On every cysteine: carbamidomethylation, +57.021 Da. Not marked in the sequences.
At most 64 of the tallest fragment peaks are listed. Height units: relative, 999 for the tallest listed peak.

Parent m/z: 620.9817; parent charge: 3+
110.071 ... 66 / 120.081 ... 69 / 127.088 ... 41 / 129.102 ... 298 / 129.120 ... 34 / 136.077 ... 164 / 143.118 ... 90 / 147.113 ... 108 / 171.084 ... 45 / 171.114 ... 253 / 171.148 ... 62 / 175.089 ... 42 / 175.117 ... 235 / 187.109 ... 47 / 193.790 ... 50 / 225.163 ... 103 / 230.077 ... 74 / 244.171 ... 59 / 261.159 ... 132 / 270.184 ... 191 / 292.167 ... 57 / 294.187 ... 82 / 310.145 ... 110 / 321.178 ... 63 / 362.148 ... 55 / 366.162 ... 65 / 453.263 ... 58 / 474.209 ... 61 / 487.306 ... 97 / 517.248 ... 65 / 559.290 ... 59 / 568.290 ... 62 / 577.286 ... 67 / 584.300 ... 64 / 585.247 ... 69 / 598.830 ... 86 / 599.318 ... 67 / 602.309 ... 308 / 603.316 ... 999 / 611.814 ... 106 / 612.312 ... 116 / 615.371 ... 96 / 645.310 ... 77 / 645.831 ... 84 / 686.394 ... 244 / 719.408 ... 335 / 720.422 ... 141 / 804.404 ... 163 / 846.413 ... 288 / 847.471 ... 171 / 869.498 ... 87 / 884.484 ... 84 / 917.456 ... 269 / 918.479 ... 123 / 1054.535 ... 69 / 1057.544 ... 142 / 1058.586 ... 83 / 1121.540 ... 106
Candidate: VAVVGSGPAGM(ox)ACAQQLAR with an M+2 precursor
How sure: confident
Molecular formula: C76H131N25O25S2
Monoisotopic mass: 1857.9189 Da
Intensity explained: 25%
Measured neutral mass: 1859.923 Da (M+2 peak)
Annotation: a2 143.118, b2 171.114, y1 175.117, b3 270.184, y4 487.306, y12++ 645.310, y6 686.394, y7 846.413, y8 917.456, y10 1121.540

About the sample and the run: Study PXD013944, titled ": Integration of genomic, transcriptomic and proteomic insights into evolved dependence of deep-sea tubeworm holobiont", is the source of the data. The digestion used trypsin. MS/MS acquired on LTQ Orbitrap.